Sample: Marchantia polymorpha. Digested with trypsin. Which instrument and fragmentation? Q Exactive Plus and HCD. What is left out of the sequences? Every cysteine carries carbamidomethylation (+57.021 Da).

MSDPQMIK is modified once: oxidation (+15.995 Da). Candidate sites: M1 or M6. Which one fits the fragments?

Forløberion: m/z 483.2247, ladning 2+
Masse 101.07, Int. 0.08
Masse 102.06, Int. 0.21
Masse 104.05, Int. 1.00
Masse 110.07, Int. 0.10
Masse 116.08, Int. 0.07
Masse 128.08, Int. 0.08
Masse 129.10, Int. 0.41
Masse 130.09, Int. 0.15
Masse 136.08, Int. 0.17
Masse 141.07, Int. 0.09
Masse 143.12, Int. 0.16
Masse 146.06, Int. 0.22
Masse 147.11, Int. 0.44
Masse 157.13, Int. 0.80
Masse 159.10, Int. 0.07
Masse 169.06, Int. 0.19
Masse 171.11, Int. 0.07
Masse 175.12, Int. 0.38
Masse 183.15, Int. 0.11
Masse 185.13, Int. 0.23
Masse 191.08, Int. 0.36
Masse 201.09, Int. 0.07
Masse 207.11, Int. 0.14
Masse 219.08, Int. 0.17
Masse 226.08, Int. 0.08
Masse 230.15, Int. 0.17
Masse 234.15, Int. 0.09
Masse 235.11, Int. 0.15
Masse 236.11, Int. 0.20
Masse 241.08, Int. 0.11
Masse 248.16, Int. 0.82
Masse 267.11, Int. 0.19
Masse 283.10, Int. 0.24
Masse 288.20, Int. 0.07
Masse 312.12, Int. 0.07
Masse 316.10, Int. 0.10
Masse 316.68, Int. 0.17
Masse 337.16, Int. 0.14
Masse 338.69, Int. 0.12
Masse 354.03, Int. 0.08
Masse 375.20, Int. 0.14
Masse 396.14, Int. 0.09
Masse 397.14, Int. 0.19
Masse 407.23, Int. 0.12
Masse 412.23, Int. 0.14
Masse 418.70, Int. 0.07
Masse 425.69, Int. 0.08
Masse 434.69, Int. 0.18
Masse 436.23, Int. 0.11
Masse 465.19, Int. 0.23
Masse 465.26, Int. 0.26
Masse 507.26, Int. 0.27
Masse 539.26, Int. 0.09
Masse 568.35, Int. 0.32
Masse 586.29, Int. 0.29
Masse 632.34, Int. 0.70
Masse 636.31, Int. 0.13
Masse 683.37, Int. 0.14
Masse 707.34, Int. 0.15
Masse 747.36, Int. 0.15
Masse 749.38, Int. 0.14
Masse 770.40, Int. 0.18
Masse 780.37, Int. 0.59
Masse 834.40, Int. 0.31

The modified residue is M6: MSDPQM(ox)IK. A modification at M6 accounts for y5++ at 316.68, y5+ at 632.34 and y7+ at 834.40, whereas one at M1 does not.

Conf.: 0.99
Interpreted peaks: 147.11: y1+, 407.23: y3+, 632.34: y5+, 316.68: y5++, 747.36: y6+, 834.40: y7+, 219.08: b2+, 129.10: y1-H2O+, 130.09: y1-NH3+, 568.35: y5-CH4SO+, 683.37: y6-CH4SO+, 770.40: y7-CH4SO+, 316.10: b3-H2O+, 191.08: a2+, 101.07: imm(Q), 104.05: imm(M)